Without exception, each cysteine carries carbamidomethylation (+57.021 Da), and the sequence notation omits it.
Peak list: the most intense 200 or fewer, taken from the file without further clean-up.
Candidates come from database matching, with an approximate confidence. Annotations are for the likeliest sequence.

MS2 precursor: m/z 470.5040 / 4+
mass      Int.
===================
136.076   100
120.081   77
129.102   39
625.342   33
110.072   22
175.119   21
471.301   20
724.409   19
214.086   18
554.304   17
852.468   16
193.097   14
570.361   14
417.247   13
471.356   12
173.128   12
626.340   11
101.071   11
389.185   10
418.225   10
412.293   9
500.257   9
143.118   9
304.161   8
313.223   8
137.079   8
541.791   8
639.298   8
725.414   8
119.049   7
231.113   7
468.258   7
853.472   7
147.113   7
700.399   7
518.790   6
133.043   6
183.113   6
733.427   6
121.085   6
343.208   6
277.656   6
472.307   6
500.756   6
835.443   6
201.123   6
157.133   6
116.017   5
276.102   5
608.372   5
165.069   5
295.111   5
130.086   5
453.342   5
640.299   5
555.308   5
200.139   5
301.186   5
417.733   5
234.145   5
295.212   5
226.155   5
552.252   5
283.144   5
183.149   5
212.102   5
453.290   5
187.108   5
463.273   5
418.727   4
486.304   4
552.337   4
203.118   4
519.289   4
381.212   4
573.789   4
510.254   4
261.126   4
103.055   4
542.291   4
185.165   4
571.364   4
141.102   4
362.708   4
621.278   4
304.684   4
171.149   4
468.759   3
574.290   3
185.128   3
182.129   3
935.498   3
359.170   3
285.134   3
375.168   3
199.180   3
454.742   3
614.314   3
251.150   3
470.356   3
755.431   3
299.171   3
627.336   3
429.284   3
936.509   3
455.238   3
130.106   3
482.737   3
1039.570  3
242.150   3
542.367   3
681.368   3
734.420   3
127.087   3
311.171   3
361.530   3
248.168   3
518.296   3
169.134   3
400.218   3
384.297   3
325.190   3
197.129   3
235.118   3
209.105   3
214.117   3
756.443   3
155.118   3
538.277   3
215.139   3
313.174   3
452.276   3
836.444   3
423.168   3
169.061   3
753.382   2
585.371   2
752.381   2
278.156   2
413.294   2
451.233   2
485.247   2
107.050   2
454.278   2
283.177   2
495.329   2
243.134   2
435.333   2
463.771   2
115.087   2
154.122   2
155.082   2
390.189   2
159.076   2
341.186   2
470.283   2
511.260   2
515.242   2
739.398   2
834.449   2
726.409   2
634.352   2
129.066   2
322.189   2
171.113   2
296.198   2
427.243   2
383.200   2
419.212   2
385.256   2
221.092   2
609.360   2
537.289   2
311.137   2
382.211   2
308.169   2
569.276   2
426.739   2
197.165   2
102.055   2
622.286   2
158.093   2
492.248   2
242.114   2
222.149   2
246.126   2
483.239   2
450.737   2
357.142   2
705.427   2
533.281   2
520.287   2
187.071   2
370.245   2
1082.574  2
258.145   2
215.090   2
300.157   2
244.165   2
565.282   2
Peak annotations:
175.119 y1
304.161 y2
417.247 y3
554.304 y4
277.656 y4^2
625.342 y5
313.174 y5^2
724.409 y6
362.708 y6^2
852.468 y7
426.739 y7^2
500.257 y8^2
573.789 y9^2
200.139 b2
313.223 b3
412.293 b4
570.361 b6
733.427 b7
158.093 y1-17
400.218 y3-17
835.443 y7-17
417.733 y7-18^2
418.225 y7-17^2
468.258 y8-64^2
1082.574 y9-64
541.791 y9-64^2
565.282 y9-17^2
182.129 b2-18
183.113 b2-17
295.212 b3-18
296.198 b3-17
495.329 b5-18
248.168 b5-18^2
384.297 a4
542.367 a6
705.427 a7
143.118 int(VA-28)
157.133 int(AL-28)
159.076 int(TG)
171.113 int(VA)
173.128 int(VT-28)
185.128 int(AL)
193.097 int(GY-28)
201.123 int(VT)
209.105 int(AH)
215.139 int(LE-28)
221.092 int(GY)
243.134 int(LE)
251.150 int(HL)
258.145 int(VTG)
276.102 int(M[+15.9949]Q)
283.144 int(YF-28)
295.111 int(FM[+15.9949])
299.171 int(QVA)
308.169 int(VAH)
311.137 int(YF)
322.189 int(AHL)
375.168 int(M[+15.9949]QV)
423.168 int(FM[+15.9949]Q)
451.233 int(AHLE)
101.071 immonium Q
102.055 immonium E
110.072 immonium H
120.081 immonium F
136.076 immonium Y
121.085 immonium F 13C
137.079 immonium Y 13C
278.156 y4^2 13C
413.294 b4 13C
418.727 y7-17^2 13C
427.243 y7^2 13C
468.759 y8-64^2 13C
500.756 y8^2 13C
542.291 y9-64^2 13C
555.308 y4 13C
571.364 b6 13C
574.290 y9^2 13C
626.340 y5 13C
725.414 y6 13C
836.444 y7-17 13C
853.472 y7 13C
Putative IDs: {"KALVTGYFM[+15.9949]QVAHLER": "99%"}
PTMs: oxidation on M9
Chemical formula: C85H135N23O23S
Precursor error: +2.5 ppm
Precursor neutral mass: 1877.987 Da
Residues the ladder does not order: K1-A2, T5-G6
Probable co-eluting peptide: M[+15.9949]LQYCLQGLFHPARK [z=4] - y1 147.113, b2 261.126, b3 389.185, y4 471.301, b4 552.252, y6 755.431

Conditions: Biological source: Homo sapiens. Experimental condition: material: peripheral blood mononuclear cells; treatment: inflammatory stimulation; extract: nuclear proteins; method: Q Exactive LC-MS/MS. The protease used was trypsin. Fragmentation was carried out by HCD.